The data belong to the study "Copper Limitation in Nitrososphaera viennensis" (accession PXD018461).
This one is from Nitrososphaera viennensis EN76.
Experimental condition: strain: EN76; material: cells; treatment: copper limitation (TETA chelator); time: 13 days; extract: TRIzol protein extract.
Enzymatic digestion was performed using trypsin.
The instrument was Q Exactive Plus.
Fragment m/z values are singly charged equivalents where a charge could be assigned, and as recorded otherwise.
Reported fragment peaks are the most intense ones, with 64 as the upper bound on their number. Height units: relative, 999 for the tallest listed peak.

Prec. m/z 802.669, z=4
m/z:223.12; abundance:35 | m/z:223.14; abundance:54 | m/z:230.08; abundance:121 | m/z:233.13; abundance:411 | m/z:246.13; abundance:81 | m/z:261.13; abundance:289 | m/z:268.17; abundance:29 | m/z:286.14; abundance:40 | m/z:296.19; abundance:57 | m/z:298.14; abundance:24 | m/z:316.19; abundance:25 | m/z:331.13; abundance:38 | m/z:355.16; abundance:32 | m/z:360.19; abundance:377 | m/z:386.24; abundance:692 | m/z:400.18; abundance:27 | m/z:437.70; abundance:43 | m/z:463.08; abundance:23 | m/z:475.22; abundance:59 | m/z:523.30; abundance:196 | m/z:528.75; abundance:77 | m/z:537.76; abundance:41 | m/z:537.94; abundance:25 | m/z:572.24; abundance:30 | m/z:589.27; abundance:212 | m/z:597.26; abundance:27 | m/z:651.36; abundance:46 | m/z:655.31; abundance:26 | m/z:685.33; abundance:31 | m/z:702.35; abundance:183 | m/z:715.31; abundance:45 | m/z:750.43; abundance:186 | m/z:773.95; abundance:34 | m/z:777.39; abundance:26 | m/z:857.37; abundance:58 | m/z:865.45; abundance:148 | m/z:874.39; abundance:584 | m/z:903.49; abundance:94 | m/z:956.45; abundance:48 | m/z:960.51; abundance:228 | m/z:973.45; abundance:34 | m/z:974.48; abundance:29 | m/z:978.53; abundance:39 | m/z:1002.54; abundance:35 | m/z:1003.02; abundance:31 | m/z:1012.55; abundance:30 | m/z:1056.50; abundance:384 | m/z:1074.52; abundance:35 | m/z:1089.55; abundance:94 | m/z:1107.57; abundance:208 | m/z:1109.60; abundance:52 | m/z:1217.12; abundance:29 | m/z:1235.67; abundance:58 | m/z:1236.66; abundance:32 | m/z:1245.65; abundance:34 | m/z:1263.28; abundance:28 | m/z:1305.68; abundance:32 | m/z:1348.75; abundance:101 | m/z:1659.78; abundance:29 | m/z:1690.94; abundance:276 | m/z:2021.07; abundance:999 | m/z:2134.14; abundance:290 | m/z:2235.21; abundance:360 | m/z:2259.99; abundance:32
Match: M[Oxidation]LVDNLGDVTITNDGATILKEIDVQHPAAK
ID confidence: 0.99
Chemical formula: C138H231N37O48S | Backbone bonds with an ion: 21 of 29 | Species: Nitrososphaera viennensis | Precursor neutral mass: 3206.647 Da | Residues the ladder does not order: M1-L2, G7-D8, G15-I18, P27-K30
Fragment annotation: y4 = 386.24, y5 = 523.30, y6 = 651.36, y7 = 750.43, y8 = 865.45, y9 = 978.53, y10 = 1107.57, y11 = 1235.67, y12 = 1348.75, y16 = 1690.94, y17++ = 903.49, y18++ = 960.51, y19 = 2021.07, y20 = 2134.14, y21 = 2235.21, b2 = 261.13, b3 = 360.19, b4 = 475.22, b5 = 589.27, b6 = 702.35, b8 = 874.39, b9 = 973.45, b10 = 1074.52, y10-H2O = 1089.55, y19-NH3++ = 1002.54, y21-NH3++ = 1109.60, b3-CH4SO = 296.19, b5-NH3 = 572.24, b6-NH3 = 685.33, b8-NH3 = 857.37, b9-NH3 = 956.45, b10-H2O = 1056.50, a2 = 233.13, int(DN) = 230.08, int(LGD) = 286.14, int(TIT) = 316.19, int(TND) = 331.13, int(DNLG) = 400.18